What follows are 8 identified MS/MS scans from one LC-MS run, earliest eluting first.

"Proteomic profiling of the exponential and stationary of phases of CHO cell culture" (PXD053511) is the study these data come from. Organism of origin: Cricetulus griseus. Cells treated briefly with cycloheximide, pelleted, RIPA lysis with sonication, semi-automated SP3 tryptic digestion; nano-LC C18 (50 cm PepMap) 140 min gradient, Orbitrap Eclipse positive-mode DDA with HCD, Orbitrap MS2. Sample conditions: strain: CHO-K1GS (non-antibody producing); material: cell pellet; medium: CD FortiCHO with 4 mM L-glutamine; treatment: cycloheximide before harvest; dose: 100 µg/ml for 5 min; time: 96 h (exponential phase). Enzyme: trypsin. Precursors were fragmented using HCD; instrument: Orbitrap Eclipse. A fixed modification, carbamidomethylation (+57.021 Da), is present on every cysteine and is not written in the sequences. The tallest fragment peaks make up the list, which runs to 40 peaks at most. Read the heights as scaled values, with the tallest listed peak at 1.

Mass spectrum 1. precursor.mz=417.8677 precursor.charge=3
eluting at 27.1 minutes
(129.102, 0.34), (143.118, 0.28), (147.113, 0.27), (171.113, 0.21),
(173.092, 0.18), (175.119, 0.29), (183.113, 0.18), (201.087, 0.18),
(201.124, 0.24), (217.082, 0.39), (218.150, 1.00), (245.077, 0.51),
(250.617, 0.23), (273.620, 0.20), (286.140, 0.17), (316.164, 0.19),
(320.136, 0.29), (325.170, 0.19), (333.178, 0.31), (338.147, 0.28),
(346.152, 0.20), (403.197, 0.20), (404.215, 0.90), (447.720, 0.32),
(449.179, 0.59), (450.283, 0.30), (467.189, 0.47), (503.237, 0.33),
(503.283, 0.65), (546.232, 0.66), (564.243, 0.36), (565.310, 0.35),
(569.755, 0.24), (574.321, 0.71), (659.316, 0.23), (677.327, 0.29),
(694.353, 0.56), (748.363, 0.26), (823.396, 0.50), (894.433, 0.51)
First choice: LDEAEEDFKR [99%]
Assignments:
y1	175.12
a2	201.12
y6-H2O^2+	403.20
y7^2+	447.72
y3	450.28
y8-H2O^2+	503.24
y4	565.31
y9^2+	569.76
y5-NH3	677.33
y5	694.35
y6	823.40
y7	894.43
Probably co-isolated: EAHEPLAVADAK (3+), giving y1 147.11, b2 201.09, y2 218.15, y3 333.18, b3 338.15, y4 404.22, b4 467.19, y5 503.28, b5 564.24, y6 574.32, b7 748.36

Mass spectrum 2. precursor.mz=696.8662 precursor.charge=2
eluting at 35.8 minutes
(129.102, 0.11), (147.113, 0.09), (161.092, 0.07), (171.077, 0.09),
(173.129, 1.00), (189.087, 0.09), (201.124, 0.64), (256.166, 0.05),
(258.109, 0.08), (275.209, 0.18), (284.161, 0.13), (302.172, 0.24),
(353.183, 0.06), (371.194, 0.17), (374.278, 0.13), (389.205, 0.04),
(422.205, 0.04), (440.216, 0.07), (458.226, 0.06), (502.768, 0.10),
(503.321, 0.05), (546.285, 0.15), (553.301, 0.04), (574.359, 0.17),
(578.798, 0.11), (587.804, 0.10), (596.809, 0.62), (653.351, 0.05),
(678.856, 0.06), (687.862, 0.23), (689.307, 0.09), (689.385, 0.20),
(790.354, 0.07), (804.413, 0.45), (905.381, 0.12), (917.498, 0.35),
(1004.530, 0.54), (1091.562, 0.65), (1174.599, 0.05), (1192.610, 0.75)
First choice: SLTSSLDDAEVKK [99%]
Assignments:
y1-H2O	129.10
y1	147.11
internal TS-CO	161.09
internal TS-H2O	171.08
a2	173.13
internal TS	189.09
b2	201.12
y2	275.21
b3-H2O	284.16
b3	302.17
b4-H2O	371.19
y3	374.28
b4	389.21
b5-H2O	458.23
y9^2+	502.77
y4	503.32
y10^2+	546.29
y5	574.36
y11-H2O^2+	587.80
y11^2+	596.81
y12^2+	653.35
parent-H2O^2+	687.86
y6	689.39
y7	804.41
y8	917.50
y9	1004.53
y10	1091.56
y11-H2O	1174.60
y11	1192.61

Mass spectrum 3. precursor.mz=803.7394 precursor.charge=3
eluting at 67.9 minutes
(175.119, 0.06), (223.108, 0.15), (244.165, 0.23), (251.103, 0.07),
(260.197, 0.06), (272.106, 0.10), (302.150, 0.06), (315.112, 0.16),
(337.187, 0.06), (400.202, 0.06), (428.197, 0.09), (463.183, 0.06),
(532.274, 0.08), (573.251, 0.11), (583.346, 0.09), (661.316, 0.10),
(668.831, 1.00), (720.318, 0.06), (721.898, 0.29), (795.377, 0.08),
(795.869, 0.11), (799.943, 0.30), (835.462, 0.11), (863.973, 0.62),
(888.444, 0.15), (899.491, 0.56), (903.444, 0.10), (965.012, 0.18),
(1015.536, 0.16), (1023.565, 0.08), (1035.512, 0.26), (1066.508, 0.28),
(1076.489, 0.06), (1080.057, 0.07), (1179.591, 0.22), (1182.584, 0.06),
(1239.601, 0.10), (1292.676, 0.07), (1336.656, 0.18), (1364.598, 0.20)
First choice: SYETMAGAGVPFSANGRPLASGIR [90%]
Assignments:
y1	175.12
a2	223.11
b2	251.10
b4-H2O	463.18
y14^2+	721.90
y16^2+	799.94
y17^2+	835.46
y18^2+	863.97
y19^2+	899.49
y20^2+	965.01
y21^2+	1015.54
y10-NH3	1023.57
y22^2+	1080.06

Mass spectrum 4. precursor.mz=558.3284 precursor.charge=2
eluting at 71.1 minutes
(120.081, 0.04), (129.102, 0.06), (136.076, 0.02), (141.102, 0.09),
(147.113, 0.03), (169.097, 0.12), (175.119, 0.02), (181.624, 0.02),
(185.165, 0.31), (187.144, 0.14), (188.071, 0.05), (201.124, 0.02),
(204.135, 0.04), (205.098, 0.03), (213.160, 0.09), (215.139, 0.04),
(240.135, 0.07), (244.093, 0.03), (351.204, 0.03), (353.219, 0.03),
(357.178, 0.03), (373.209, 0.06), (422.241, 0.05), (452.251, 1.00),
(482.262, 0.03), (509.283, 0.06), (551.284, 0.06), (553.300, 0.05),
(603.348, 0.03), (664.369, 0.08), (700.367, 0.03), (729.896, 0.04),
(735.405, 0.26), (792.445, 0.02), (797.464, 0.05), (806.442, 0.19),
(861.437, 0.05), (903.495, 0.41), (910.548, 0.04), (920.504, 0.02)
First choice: VIPAALEAFGK [99%]
Assignments:
F immonium	120.08
y1-H2O	129.10
internal PA-CO	141.10
y1	147.11
internal PA	169.10
a2	185.17
y2	204.14
internal FG	205.10
b2	213.16
internal PAA	240.14
y3	351.20
internal IPAA	353.22
y4	422.24
y9^2+	452.25
internal PAALE	482.26
y5	551.28
internal PAALEA	553.30
y6	664.37
y7	735.41
y8	806.44
y9	903.50

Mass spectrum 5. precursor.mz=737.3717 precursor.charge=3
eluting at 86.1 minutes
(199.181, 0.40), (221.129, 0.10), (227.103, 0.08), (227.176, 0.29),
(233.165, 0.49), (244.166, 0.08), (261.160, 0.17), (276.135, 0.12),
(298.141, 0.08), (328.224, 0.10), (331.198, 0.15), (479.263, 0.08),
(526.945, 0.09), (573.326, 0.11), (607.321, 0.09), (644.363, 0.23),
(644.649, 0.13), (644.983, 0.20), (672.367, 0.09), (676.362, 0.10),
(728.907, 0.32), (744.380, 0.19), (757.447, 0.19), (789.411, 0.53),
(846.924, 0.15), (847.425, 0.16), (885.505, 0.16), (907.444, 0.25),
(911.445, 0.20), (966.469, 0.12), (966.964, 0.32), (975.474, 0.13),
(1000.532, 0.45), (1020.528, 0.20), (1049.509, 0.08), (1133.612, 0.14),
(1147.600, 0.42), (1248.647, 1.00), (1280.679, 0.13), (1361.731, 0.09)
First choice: LFQEDPEAFLLYHQGFQK [99%]
Assignments:
a2	233.17
b2	261.16
internal PEA	298.14
y4	479.26
y5	607.32
y11^2+	676.36
y6	744.38
y13^2+	789.41
y14^2+	846.92
y14^2+ isotope	847.43
y7	907.44
y15^2+	911.45
y16-H2O^2+	966.47
y16-NH3^2+	966.96
y16^2+	975.47
y8	1020.53
y9	1133.61
y10	1280.68
Probably co-isolated: ILTFDQLALESPK (2+), giving b2 227.18, y2 244.17, b3 328.22, y3 331.20, y5 573.33, y6 644.36, y7 757.45, y8 885.51, y9 1000.53, y10 1147.60, y11 1248.65, y12 1361.73

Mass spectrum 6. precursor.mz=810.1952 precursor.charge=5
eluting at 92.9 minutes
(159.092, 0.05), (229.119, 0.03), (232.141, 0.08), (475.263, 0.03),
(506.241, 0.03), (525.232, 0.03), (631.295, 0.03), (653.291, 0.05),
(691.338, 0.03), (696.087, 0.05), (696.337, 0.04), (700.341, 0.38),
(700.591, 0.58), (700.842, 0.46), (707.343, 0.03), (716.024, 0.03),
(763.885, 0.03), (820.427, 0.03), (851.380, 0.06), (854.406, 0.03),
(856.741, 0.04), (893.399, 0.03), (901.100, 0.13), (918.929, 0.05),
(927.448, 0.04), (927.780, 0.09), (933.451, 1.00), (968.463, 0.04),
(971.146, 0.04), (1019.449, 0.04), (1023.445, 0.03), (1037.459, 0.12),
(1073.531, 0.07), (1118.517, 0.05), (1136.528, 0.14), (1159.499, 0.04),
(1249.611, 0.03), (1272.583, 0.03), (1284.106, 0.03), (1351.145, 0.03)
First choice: LDSSEVGYWVLPPSQDQPLVEANHLLHESDTDKDGR [90%]
Assignments:
y4^3+	159.09
b2	229.12
y2	232.14
y4	475.26
internal VGYW	506.24
internal PPSQD	525.23
b6	631.30
internal PPSQDQ	653.29
y6	691.34
y19^3+	716.02
b8	851.38
y15^2+	854.41
y8	893.40
y24^3+	901.10
y16^2+	918.93
y25^3+	933.45
y17^2+	968.46
y26^3+	971.15
b9-H2O	1019.45
b9	1037.46
y19^2+	1073.53
b10-H2O	1118.52
b10	1136.53
y10	1159.50
b11	1249.61
y11	1272.58
y24^2+	1351.15

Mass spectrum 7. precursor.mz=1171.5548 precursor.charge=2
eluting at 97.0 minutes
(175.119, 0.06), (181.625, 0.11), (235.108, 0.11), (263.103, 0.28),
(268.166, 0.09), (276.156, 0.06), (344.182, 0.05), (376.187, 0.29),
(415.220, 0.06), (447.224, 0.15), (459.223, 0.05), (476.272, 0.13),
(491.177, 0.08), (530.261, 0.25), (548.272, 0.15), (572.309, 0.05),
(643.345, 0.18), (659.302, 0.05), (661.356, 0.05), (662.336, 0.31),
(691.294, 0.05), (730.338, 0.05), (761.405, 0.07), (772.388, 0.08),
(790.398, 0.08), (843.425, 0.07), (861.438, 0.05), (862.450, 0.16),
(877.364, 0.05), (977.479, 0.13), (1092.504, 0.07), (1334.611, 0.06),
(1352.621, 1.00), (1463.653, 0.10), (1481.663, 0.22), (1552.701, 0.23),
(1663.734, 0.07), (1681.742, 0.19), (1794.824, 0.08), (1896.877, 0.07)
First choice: DFIATLEAEPYDDTVGETVEK [99%]
Assignments:
a2	235.11
b2	263.10
y2	276.16
internal TLE	344.18
b3	376.19
internal ATLE	415.22
b4	447.22
y4	476.27
internal PYDD	491.18
b5-H2O	530.26
b5	548.27
b6-H2O	643.35
b6	661.36
y6	662.34
internal PYDDTV	691.29
y7	761.41
b7-H2O	772.39
b7	790.40
b8-H2O	843.43
b8	861.44
y8	862.45
y9	977.48
y10	1092.50
y12-H2O	1334.61
y12	1352.62
y13-H2O	1463.65
y13	1481.66
y14	1552.70
y15-H2O	1663.73
y15	1681.74
y16	1794.82

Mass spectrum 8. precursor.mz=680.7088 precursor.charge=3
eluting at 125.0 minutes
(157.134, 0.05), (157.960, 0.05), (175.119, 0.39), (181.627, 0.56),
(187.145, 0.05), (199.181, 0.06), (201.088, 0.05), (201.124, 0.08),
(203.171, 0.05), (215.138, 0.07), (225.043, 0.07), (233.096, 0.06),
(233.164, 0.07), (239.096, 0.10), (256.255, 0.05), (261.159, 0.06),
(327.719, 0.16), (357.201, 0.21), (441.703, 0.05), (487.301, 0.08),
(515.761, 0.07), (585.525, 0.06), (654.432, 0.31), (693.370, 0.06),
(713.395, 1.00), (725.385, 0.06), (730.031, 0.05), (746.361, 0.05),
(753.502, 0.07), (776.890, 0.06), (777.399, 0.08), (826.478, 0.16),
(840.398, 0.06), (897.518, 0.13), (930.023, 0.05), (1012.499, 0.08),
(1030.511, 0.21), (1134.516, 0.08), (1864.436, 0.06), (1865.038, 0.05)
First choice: MTLEELLAEIALPEAQLR [90%]
Assignments:
y1	175.12
internal TL-CO	187.15
internal AE	201.09
internal TL	215.14
b2	233.10
y6^2+	357.20
y4	487.30
y6	713.40
y7	826.48
y8	897.52
b9-H2O	1012.50
b9	1030.51